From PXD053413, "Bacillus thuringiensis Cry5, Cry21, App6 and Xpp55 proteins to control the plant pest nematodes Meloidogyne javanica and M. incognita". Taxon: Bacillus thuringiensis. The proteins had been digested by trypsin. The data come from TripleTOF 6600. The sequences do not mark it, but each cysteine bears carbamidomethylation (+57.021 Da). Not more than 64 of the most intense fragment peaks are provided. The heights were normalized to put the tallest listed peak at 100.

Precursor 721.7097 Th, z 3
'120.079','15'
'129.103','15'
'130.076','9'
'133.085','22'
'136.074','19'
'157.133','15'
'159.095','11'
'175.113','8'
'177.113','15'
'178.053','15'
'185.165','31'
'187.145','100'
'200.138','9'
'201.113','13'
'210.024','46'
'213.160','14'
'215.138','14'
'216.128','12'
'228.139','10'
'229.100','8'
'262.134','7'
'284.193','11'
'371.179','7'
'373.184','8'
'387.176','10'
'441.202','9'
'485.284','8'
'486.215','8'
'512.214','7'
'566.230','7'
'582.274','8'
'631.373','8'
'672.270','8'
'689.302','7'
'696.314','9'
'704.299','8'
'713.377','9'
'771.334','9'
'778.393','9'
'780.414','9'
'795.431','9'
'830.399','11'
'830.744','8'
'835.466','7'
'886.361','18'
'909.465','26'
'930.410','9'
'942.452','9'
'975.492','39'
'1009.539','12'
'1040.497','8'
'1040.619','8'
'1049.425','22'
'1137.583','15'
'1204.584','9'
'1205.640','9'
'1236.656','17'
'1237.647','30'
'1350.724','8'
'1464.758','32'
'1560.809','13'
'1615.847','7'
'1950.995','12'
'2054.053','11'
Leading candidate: TIGGNWANIVEVDYEKLNK (confidence 0.90)
Elemental formula: C97H151N25O31; Monoisotopic mass: 2162.1008 Da; Error: +3.0 ppm; Matched intensity: 24%; Measured neutral mass: 2162.107 Da
Identified fragments:
y1-H2O	129.10
imm Y	136.07
a2	187.15
b2	215.14
y5	631.37
y7	909.47
y9	1137.58
y10	1236.66